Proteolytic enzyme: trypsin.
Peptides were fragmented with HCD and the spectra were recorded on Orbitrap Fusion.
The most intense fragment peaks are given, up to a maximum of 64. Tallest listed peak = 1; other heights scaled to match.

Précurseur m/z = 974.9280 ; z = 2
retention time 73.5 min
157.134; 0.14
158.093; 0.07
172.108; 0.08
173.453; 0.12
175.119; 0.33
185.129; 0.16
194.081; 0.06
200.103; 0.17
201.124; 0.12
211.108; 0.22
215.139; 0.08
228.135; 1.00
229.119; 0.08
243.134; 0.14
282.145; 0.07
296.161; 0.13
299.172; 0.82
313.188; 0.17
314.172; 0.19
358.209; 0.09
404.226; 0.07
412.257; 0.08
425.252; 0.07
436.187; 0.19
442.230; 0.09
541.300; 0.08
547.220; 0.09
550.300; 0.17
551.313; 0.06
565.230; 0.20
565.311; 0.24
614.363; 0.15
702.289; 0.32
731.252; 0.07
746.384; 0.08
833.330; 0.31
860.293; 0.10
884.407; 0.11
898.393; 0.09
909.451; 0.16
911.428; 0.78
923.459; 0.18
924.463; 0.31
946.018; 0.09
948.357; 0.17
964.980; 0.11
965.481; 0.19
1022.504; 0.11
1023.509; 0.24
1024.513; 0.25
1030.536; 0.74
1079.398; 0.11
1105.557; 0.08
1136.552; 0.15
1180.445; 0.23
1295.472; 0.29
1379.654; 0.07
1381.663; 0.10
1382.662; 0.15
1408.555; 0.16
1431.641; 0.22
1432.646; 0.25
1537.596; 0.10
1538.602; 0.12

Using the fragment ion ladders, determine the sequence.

From precursor m/z 974.9280 and charge 2+, the neutral mass comes to 1947.841 Da.

Reading the y ions from the C-terminus, with water plus a proton (19.018) as the start:
y(n) 436.187: +417.169 = a stretch of undetermined residues
y(n) 565.230: +129.043 = E
y(n) 702.289: +137.059 = H
y(n) 833.330: +131.041 = M
y(n) 948.357: +115.027 = D
y(n) 1079.398: +131.041 = M
y(n) 1180.445: +101.047 = T
y(n) 1295.472: +115.027 = D
y(n) 1408.555: +113.083 = L/I
y(n) 1537.596: +129.041 = E
From the last y ion up to MH+: 411.25 = a stretch of undetermined residues

Series: b; read from: N-terminus; start: a proton (1.007):
b2 228.135: +227.128 = tentatively A + R, or L/I + N, or Q + V, order unknown
b3 299.172: +71.037 = A
b4 412.257: +113.085 = L/I
b5 541.300: +129.043 = E

Together the steps give [gap 227.128]ALELDTMDMHE[gap 417.169], with each open stretch written as its mass. Each L may be isoleucine.

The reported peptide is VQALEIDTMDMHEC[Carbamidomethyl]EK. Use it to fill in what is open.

The gap of 227.128 is VQ, calculated 227.127.
The gap of 417.169 is C[Carbamidomethyl]EK, calculated 417.168.
Calculated mass 1947.838 Da; observed 1947.841 Da.

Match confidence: confident
Annotated peaks: 228.135 = b2 | 299.172 = b3 | 702.289 = y5 | 833.330 = y6 | 1295.472 = y10 | 1180.445 = y9 | 211.108 = b2-NH3 | 565.230 = y4 | 314.172 = internal-ALE | 436.187 = y3 | 313.188 = internal-QAL | 948.357 = y7 | 1408.555 = y11 | 296.161 = internal-ALE-H2O | 1538.602 = y12 M+1 | 1079.398 = y8 | 1537.596 = y12 | 547.220 = y4-H2O | 442.230 = internal-QALE | 541.300 = b5 | 412.257 = b4 | 282.145 = b3-NH3